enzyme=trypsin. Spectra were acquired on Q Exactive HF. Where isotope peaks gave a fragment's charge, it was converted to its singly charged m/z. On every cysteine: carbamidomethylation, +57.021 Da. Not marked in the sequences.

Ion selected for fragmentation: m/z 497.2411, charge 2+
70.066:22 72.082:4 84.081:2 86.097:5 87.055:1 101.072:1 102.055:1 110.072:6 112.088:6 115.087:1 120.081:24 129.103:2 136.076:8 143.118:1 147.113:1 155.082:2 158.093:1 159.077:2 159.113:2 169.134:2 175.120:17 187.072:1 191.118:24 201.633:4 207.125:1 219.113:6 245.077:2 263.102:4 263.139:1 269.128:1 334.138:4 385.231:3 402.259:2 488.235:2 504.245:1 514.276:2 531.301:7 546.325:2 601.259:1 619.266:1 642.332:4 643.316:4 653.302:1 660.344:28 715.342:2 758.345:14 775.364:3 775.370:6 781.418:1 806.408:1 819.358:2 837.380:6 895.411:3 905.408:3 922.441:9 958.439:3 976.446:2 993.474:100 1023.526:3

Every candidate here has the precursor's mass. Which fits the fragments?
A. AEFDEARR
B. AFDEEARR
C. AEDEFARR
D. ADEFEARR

Chosen: B (AFDEEARR).

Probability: 99%
Peak annotations:
ion	m/z
E immonium	102.06
R-NH3 immonium	112.09
F immonium	120.08
y1-NH3	158.09
y1	175.12
a2	191.12
b2	219.11
DE internal	245.08
FD internal	263.10
b3	334.14
y3-NH3	385.23
y3	402.26
precursor-H2O++	488.24
y4-NH3	514.28
y4	531.30
y5-H2O	642.33
y5-NH3	643.32
y5	660.34
y6-NH3	758.35
y6	775.37
b7	819.36
y7-NH3	905.41
y7	922.44
precursor	993.47